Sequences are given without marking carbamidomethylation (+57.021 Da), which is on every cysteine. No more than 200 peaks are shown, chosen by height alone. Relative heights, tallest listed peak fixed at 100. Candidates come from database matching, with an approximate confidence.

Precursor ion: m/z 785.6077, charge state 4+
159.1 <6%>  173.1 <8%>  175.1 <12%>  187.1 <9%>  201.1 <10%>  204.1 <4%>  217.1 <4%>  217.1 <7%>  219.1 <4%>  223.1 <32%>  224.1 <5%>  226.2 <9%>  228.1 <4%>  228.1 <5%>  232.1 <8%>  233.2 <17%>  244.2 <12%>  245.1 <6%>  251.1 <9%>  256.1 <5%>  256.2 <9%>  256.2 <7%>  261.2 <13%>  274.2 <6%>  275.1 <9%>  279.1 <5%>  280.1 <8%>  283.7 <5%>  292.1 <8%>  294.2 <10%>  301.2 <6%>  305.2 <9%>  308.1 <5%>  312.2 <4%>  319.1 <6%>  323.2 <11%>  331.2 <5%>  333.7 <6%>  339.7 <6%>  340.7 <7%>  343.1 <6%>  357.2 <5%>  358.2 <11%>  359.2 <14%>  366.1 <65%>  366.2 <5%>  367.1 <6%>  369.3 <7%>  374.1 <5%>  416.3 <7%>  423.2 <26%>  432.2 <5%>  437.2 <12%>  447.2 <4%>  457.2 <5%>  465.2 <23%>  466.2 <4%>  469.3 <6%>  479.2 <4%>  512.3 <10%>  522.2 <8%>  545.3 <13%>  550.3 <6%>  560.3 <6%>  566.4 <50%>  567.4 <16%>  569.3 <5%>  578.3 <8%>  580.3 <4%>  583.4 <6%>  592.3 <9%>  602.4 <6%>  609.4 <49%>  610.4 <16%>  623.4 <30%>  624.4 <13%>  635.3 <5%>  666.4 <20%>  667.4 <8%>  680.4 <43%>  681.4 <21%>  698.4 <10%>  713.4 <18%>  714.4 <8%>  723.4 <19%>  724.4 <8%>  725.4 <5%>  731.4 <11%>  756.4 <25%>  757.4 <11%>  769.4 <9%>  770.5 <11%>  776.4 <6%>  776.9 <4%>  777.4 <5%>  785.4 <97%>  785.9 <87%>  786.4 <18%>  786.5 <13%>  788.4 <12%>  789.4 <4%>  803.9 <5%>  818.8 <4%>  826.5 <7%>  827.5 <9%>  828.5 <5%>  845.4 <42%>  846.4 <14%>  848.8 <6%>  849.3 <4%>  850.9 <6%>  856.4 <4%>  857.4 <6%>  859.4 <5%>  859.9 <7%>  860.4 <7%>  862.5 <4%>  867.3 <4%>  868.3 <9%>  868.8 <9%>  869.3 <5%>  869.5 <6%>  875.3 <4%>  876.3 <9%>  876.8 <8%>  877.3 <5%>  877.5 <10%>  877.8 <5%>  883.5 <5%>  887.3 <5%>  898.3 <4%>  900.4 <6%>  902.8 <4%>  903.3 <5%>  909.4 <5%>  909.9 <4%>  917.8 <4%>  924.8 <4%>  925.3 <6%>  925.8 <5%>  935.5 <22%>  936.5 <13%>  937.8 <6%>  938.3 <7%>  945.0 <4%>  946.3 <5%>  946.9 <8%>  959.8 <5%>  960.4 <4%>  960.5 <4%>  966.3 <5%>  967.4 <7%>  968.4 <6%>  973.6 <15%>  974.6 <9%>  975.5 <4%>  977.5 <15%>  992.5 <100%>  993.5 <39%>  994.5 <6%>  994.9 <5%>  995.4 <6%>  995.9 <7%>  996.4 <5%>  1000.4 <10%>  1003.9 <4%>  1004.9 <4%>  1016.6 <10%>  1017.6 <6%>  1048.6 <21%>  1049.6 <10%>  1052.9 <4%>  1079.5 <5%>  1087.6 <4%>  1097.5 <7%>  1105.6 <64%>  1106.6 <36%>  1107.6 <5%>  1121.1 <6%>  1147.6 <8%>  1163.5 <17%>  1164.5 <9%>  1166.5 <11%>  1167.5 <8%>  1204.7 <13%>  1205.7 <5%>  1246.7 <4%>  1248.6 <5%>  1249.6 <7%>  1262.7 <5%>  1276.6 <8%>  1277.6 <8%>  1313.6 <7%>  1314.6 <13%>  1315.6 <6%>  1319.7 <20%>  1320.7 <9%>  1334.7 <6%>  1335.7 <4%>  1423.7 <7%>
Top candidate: LFN(deam)LIENFLNIIPVIY(ph)KNY(ph)S(ph)SNNR
Chance of being right: 0.35
Other candidates: LFN(deam)LIENFLNIIPVIY(ph)KNY(ph)SS(ph)NNR, probability 0.35; LFN(deam)LIENFLNIIPVIYKNY(ph)S(ph)S(ph)NNR, probability 0.15; LFN(deam)LIENFLNIIPVIY(ph)KNYS(ph)S(ph)NNR, probability 0.10
Too few site-determining ions to place the modification firmly.
Annotation for the leading candidate: 175.1 y1; 261.2 b2; 602.4 b5; 731.4 b6; 845.4 b7; 992.5 b8; 1105.6 b9; 723.4 b12++; 358.2 b3-H2O; 359.2 b3-NH3; 713.4 b6-H2O; 827.5 b7-H2O; 233.2 a2; 714.4 b6-H2O isotope; 846.4 b7 isotope; 993.5 b8 isotope; 1106.6 b9 isotope

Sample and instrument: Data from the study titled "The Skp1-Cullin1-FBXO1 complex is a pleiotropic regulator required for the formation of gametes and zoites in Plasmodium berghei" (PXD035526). Taxon: Plasmodium berghei anka. Sample details: strain: ANKA; extract: anti-HA co-immunoprecipitation. Fragment masses are of low resolution, good to about 0.5 m/z.